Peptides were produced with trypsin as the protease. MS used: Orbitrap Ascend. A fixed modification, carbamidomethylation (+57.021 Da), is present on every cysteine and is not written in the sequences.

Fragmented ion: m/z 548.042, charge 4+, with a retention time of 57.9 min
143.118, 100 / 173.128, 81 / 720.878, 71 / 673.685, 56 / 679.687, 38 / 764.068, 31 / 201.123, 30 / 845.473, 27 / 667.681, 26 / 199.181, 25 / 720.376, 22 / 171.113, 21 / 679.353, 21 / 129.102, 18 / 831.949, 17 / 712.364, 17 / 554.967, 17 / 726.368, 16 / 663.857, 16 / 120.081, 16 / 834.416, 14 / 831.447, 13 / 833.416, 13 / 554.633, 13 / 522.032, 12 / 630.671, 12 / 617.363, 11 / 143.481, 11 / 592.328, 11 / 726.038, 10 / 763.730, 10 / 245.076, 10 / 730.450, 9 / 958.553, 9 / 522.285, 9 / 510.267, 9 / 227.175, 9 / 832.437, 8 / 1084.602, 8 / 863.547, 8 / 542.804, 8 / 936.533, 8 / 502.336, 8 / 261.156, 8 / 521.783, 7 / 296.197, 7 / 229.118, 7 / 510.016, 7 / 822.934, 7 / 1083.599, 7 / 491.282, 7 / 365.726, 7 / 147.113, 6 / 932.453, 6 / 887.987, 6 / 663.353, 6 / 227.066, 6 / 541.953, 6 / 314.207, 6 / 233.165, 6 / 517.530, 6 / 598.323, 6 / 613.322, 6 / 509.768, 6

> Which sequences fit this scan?
GIEDLGEKFNQLDLDLKNK
Confidence: 0.99

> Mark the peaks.
147.11 [y1] | 261.16 [y2] | 502.34 [y4] | 617.36 [y5] | 730.45 [y6] | 365.73 [y6++] | 845.47 [y7] | 958.55 [y8] | 831.45 [y14++] | 554.63 [y14+++] | 887.99 [y15++] | 592.33 [y15+++] | 630.67 [y16+++] | 673.69 [y17+++] | 171.11 [b2] | 129.10 [y1-H2O] | 822.93 [y14-NH3++] | 143.12 [a2] | 120.08 [immonium F] | 554.97 [y14+++ M+1] | 831.95 [y14++ M+1]